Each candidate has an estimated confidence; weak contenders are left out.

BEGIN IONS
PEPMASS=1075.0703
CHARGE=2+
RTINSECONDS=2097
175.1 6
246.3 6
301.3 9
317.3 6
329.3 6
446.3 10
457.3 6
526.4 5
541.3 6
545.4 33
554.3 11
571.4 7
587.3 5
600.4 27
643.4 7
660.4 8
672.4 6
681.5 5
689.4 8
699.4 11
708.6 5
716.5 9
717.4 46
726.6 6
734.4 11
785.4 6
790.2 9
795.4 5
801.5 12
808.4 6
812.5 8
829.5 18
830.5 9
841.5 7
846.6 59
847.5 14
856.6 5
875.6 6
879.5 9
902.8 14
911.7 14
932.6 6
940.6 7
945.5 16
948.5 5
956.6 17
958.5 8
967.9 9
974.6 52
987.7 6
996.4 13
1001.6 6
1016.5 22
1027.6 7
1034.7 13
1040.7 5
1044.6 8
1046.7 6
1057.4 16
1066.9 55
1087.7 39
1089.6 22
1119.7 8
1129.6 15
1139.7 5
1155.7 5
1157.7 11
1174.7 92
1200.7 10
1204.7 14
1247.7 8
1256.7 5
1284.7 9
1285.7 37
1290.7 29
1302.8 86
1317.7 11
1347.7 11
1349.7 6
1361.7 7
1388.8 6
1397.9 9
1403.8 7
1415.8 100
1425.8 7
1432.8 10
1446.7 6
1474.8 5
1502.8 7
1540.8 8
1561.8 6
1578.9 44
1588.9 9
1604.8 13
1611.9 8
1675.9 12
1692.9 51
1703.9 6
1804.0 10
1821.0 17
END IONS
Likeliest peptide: GTGLQNYLQSLKEGDVTVAR (99%)
Modified residues: none | Bond coverage: 18 of 19 | Precursor neutral mass: 2148.126 Da
Fragment assignments: {"y13": 1415.8, "y11": 1174.7, "y12": 1302.8, "y8": 846.6, "y9": 974.6, "y15": 1692.9, "y7": 717.4, "y14": 1578.9, "y10": 1087.7, "b12-H2O or y12-NH3": 1285.7, "y5": 545.4, "b8-H2O or y8-NH3": 829.5, "y9-H2O": 956.6, "y16": 1821.0, "b8": 847.5, "y18++": 996.4, "b15": 1604.8, "y15-NH3 or a16": 1675.9, "b6-NH3": 554.3, "y7-H2O": 699.4, "b7": 734.4, "b11-H2O or y11-NH3": 1157.7, "y4": 446.3, "y16-NH3": 1804.0, "b13": 1432.8, "y12-H2O": 1284.7, "y17++": 967.9, "b7-H2O": 716.5, "y13-H2O": 1397.9, "y14++": 790.2, "a4": 301.3, "b10-H2O": 1044.6, "b9-NH3": 958.5, "y6": 660.4, "b6": 571.4, "b5": 457.3, "b16": 1703.9, "y1": 175.1, "b4": 329.3, "y14-NH3": 1561.8, "y19++": 1046.7, "y2": 246.3}

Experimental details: Recorded for this sample: run type: fraction series; organism: Candidatus Nanohaloarchaeum antarcticus with Halorubrum lacusprofundi (enrichment co-culture); material: cells (whole cell protein extract); extract: SDS-PAGE gel slice, in-gel trypsin digest; fraction: gel slice 52-95 kDa. Digested with trypsin. Acquired on Orbitrap Fusion Lumos. Fragment m/z values are accurate only to about 0.5.